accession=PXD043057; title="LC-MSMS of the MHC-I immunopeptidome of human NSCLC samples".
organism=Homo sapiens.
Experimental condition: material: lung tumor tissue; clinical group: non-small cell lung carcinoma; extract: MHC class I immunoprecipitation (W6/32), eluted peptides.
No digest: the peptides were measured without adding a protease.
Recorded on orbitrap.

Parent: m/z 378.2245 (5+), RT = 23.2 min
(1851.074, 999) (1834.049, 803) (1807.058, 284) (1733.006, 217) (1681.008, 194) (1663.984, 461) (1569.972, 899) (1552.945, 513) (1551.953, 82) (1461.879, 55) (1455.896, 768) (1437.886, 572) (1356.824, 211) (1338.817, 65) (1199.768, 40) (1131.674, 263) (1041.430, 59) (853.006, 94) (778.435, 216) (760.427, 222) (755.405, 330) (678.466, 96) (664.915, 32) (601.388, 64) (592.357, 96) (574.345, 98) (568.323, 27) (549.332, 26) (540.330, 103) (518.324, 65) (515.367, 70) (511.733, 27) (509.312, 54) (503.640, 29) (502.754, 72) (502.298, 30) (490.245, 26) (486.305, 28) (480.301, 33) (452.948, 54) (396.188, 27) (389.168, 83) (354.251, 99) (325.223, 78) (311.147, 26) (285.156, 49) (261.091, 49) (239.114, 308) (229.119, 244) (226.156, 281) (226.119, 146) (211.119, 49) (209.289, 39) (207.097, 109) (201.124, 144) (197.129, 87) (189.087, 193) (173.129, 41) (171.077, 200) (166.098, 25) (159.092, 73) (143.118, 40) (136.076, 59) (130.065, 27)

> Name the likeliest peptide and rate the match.
1) HTPKKWPKKPKVPQST | confident

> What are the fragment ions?
- 1455.896: b12
- 1437.886: b12-H2O
- 1552.945: b13
- 1663.984: b14-NH3
- 239.114: b2
- 226.156: PK internal
- 1131.674: b9
- 760.427: b6-H2O
- 1733.006: y15-NH3
- 778.435: b6
- 1356.824: b11
- 1681.008: b14
- 189.087: y2-H2O
- 226.119: PQ internal
- 207.097: y2
- 540.330: PKKW internal
- 354.251: PKK internal
- 574.345: b5-H2O
- 592.357: b5
- 678.466: PKKPKV internal
- 197.129: VP internal
- 1551.953: y13
- 325.223: PKV internal
- 159.092: immonium W
- 1338.817: b11-H2O
- 518.324: b13^3
- 452.948: b11^3
- 211.119: a2
- 502.298: b8^2

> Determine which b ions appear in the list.
b2, b5, b6, b8, b9, b11, b12, b13 and b14.

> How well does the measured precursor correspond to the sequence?
m/z calculated: 378.2251. Resulting error: -1.5 ppm.

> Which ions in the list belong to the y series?
y2 and y13.